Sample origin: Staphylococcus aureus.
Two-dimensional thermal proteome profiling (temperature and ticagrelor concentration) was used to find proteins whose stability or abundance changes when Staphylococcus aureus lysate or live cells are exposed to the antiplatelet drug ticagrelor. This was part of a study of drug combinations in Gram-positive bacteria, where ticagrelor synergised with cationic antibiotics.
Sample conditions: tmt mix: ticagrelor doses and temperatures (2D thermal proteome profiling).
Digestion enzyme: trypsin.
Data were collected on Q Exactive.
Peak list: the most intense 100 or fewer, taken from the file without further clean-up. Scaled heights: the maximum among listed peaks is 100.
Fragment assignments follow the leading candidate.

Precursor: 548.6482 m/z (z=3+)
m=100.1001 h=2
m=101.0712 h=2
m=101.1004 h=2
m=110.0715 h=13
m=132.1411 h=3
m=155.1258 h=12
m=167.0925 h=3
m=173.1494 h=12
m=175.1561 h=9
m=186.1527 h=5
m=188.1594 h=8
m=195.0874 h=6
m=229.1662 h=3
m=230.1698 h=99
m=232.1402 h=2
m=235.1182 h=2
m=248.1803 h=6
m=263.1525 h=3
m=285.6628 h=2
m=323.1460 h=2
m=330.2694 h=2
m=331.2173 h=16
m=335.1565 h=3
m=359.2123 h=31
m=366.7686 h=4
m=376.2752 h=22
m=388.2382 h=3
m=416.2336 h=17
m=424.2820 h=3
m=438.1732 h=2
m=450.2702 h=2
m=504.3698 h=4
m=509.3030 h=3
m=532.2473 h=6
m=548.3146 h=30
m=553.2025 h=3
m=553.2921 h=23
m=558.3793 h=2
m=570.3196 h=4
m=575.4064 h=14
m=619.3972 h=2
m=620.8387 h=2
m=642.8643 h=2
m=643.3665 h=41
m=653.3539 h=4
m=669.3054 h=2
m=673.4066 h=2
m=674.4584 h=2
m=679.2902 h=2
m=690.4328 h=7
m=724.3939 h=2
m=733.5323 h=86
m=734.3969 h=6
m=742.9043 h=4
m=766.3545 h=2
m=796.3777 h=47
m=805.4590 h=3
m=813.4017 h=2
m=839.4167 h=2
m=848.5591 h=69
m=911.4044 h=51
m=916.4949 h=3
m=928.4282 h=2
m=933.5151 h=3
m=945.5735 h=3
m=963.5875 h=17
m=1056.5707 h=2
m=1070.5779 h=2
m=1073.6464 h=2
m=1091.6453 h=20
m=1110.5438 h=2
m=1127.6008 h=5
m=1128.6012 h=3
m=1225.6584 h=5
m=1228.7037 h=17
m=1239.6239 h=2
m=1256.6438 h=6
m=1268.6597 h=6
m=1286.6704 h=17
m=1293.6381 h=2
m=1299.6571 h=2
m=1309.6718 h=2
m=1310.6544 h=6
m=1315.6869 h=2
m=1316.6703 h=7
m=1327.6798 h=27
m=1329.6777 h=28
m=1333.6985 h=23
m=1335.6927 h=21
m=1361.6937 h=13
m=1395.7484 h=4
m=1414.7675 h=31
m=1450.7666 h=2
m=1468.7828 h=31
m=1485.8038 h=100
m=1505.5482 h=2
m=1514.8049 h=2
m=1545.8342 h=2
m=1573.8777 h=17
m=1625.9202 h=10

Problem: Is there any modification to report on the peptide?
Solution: Yes. What should be reported: a TMT 6/10/11-plex tag on the N-terminus, a TMT 6/10/11-plex tag on K7 and a TMT 6/10/11-plex tag on K8.

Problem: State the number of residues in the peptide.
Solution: 8 residues in total.

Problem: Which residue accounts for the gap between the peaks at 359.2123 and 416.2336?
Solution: Gap of 57.0213 observed, consistent with residue mass 57.0215 for glycine (G).

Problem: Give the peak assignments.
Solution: y1 +K[+229.1629] 376.2752; y2 +K[+229.1629] 733.5323; y3 +D 848.5591; y4 +D 963.5875; y5 +Q 1091.6453; y6 +H 1228.7037; y7(2+) +G 643.3665; b1 +[+229.1629]-E 359.2123; b2 +G 416.2336; b3 +H 553.2921; b5 +QD 796.3777; b6 +D 911.4044; b7 +K[+229.1629] 1268.6597; y4-H2O 945.5735; a1 331.2173; a2 388.2382; int GH-CO 167.0925; int GH 195.0874; int GHQ 323.1460; int GHQD 438.1732; Q immonium 101.0712; H immonium 110.0715; cleaved tag 230.1698

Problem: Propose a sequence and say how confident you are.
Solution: [+229.1629]-EGHQDDK[+229.1629]K[+229.1629]
Certainty: 0.99
Other contenders: nothing close

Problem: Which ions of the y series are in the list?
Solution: y1, y2, y3, y4, y5, y6 and y7.

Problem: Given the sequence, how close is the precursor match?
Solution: The mass error is -1.2 ppm, as the calculated m/z is 548.6488.